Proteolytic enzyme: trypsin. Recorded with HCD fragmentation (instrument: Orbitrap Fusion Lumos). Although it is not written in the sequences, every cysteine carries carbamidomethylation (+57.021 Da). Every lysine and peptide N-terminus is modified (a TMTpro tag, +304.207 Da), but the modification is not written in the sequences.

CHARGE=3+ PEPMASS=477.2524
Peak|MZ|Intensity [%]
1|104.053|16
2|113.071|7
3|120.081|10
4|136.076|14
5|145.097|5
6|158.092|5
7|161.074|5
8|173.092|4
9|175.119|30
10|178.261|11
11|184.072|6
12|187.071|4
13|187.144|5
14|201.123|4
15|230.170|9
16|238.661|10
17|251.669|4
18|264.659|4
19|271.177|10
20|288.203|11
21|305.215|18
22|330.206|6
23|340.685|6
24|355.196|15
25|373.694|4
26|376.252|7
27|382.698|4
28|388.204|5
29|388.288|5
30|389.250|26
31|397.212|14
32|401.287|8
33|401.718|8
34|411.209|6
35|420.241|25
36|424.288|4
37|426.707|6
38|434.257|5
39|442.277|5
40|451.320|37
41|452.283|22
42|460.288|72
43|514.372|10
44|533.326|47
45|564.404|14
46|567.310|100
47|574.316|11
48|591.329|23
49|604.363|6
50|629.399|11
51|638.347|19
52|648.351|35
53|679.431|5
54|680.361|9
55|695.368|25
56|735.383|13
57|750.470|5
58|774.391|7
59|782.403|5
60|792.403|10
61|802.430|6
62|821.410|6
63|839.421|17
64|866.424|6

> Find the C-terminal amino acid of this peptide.
Arginine (R).

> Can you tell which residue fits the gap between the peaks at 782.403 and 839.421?
The two peaks differ by 57.018; this matches glycine (G), residue mass 57.021.

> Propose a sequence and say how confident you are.
FDAGSGMATIR (99%)

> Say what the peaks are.
175.119 y1+ +R
288.203 y2+ +I
389.250 y3+ +T
460.288 y4+ +A
591.329 y5+ +M
648.351 y6+ +G
735.383 y7+ +S
792.403 y8+ +G
452.283 b1+ +F
567.310 b2+ +D
638.347 b3+ +A
695.368 b4+ +G
782.403 b5+ +S
839.421 b6+ +G
158.092 y1-NH3+
271.177 y2-NH3+
442.277 y4-H2O+
774.391 y8-H2O+
821.410 b6-H2O+
424.288 a1+
145.097 int(AT-CO)
173.092 int(AT)
187.071 int(DA)
104.053 Imm-M
120.081 Imm-F
305.215 cleaved tag

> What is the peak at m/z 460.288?
mz=460.288; ion=y4+; description=the last 4 residues (ATIR), charge 1+